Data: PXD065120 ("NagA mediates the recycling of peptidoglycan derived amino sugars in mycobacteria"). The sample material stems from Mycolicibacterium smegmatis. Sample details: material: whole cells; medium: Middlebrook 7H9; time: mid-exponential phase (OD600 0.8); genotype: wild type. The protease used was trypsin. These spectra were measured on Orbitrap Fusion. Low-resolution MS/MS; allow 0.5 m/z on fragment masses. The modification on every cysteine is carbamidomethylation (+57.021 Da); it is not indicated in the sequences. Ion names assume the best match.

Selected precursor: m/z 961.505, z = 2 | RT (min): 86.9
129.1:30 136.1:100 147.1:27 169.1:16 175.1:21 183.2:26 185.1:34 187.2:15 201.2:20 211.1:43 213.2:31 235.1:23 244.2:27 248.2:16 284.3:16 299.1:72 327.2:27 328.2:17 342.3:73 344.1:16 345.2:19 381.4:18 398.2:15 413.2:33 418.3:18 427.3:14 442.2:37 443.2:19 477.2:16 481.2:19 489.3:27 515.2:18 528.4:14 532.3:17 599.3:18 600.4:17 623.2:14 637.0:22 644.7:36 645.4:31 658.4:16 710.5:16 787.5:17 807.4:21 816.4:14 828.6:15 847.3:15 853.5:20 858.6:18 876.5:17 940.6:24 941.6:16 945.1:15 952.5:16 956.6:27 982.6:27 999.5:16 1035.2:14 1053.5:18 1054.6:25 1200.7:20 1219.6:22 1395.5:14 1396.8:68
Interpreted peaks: 175.1 -> y1, 853.5 -> y7, 982.6 -> y8, 1053.5 -> y9, 1200.7 -> y10, 1396.8 -> y12, 213.2 -> b2, 342.3 -> b3, 940.6 -> b9, 185.1 -> a2, 427.3 -> a4, 952.5 -> precursor-H2O++, 136.1 -> Imm-Y, 941.6 -> b9 13C
Matches:
1. IVEIAPVFAEYQANTTR [near certain, 99%]
Chemical formula: C87H136N22O27
Calculated mass: 1920.9945 Da
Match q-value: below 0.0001
Source protein: Hemerythrin HHE cation binding domain protein (MSMEI_2929, I7FKZ9)
Residues whose order the peaks leave open: I1-V2, I4-A5, P6-V7, Y11-T16